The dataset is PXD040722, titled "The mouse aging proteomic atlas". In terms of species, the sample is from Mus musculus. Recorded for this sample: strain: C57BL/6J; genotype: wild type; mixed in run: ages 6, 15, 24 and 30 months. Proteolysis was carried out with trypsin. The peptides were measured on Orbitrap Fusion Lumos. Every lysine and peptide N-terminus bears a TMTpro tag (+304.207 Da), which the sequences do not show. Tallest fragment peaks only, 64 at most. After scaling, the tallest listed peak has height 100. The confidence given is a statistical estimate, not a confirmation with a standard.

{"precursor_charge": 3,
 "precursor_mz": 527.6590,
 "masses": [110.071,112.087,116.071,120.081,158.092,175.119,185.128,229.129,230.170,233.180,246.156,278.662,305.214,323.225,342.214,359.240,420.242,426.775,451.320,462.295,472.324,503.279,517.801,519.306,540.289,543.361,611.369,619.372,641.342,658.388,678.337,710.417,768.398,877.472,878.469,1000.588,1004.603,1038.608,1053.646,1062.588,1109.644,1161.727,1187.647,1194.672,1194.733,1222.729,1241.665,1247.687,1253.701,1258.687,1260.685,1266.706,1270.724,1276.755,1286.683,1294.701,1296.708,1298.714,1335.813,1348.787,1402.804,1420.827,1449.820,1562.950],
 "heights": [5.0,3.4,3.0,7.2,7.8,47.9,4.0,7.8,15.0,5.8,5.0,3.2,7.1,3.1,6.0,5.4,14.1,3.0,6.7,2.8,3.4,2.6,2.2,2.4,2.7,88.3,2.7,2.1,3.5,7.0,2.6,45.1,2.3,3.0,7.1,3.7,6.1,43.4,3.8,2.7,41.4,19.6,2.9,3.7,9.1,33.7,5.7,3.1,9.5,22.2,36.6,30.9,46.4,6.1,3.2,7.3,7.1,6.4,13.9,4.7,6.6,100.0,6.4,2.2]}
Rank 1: DKADAILAR
Assignment confidence: 99%
Mods: only the fixed ones | Molecular formula: C57[13C]14H123N15[15N]4O20 | Theoretical neutral mass: 1579.9543 Da | Error: +0.6 ppm | Share of listed intensity explained: 45% | Bond coverage: 8 of 8 | Protein match: Golgin subfamily A member 4 (Golga4, Q91VW5) | Taxon: Mus musculus | Measured neutral mass: 1579.955 Da | Order not shown by the fragments: none
Matched peaks: [(112.09, "Imm-R-17"), (158.09, "y1-17"), (175.12, "y1"), (185.13, "int AI"), (229.13, "y2-17"), (246.16, "y2"), (305.21, "whole tag"), (342.21, "y3-17"), (359.24, "y3"), (420.24, "b1"), (426.78, "b2^2"), (462.30, "b3^2"), (472.32, "y4"), (543.36, "y5"), (619.37, "int KAD"), (658.39, "y6"), (1038.61, "b4"), (1109.64, "b5"), (1161.73, "y8"), (1194.73, "a6"), (1222.73, "b6"), (1335.81, "b7")]